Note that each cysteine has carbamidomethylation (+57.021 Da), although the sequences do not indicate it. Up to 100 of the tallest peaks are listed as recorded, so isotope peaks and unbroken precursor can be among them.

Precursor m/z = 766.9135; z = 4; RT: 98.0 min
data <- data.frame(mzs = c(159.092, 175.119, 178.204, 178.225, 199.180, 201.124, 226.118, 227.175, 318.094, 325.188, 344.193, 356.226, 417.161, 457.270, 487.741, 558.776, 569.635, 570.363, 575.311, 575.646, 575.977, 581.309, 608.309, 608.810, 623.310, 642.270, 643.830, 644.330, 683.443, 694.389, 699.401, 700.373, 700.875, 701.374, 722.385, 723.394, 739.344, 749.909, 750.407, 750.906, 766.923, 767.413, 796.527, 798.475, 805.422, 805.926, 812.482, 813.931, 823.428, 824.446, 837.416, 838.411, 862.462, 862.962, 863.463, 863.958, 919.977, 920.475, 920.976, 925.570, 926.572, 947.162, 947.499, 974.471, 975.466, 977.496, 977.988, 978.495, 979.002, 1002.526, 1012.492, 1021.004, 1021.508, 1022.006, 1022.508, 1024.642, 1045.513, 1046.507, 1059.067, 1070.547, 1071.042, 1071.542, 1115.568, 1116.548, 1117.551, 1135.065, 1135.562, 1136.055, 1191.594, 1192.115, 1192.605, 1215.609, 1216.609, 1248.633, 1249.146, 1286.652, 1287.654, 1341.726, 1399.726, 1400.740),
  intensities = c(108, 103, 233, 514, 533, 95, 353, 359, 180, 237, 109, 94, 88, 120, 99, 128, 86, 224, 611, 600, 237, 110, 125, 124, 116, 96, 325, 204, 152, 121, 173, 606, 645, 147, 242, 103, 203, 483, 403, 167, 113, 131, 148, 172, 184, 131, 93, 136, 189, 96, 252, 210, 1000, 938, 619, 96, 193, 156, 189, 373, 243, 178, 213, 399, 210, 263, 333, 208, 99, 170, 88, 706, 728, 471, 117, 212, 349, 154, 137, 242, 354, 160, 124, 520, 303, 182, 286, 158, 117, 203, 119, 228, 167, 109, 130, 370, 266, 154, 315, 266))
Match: ILTK[GG]LLEVSDDPQVLAVAAHDVGEYVR
Match probability: 99%
Modified residues: a diglycine remnant of ubiquitin on K4
Chemical formula: C136H222N36O44
Error: +0.3 ppm
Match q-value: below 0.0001
Source protein: V-type proton ATPase subunit H (ATP6V1H, Q9UI12)
Taxon: Homo sapiens
Ion assignments:
  175.119 y1
  623.310 y5
  722.385 y6
  837.416 y7
  974.471 y8
  487.741 y8++
  1045.513 y9
  1116.548 y10
  558.776 y10++
  1215.609 y11
  608.309 y11++
  1286.652 y12
  643.830 y12++
  1399.726 y13
  700.373 y13++
  749.909 y14++
  813.931 y15++
  862.462 y16++
  575.311 y16+++
  919.977 y17++
  977.496 y18++
  1021.004 y19++
  1070.547 y20++
  1135.065 y21++
  1191.594 y22++
  227.175 b2
  570.363 b4
  683.443 b5
  796.527 b6
  925.570 b7
  1024.642 b8
  1341.726 b11
  805.422 y15-NH3++
  1012.492 y19-NH3++
  824.446 b14-H2O++
  199.180 a2
  226.118 PQ internal
  318.094 SDD internal
  325.188 PQV internal
  344.193 TK[GG] internal
  417.161 VSDD internal
  575.646 y16+++ M+1
  575.977 y16+++ M+2
  608.810 y11++ M+1
  644.330 y12++ M+1
  700.875 y13++ M+1
  701.374 y13++ M+2
  723.394 y6 M+1
  750.407 y14++ M+1
  750.906 y14++ M+2
  805.926 y15-NH3++ M+1
  862.962 y16++ M+1
  863.463 y16++ M+2
  863.958 y16++ M+3
  920.475 y17++ M+1
  920.976 y17++ M+2
  926.572 b7 M+1
  975.466 y8 M+1
  1021.508 y19++ M+1
  1022.006 y19++ M+2
  1022.508 y19++ M+3
  1046.507 y9 M+1
  1071.042 y20++ M+1
  1071.542 y20++ M+2
  1117.551 y10 M+1
  1135.562 y21++ M+1
  1136.055 y21++ M+2
  1216.609 y11 M+1
  1287.654 y12 M+1
  1400.740 y13 M+1

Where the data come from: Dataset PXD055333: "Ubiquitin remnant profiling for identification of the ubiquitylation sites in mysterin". Taxon: Homo sapiens. The sample: strain: HEK293T; material: cells; genotype: mysterin wild type overexpression; extract: K-ε-GG ubiquitin remnant peptide enrichment. The peptides result from digestion with trypsin. Instrument: Orbitrap Fusion Lumos, HCD.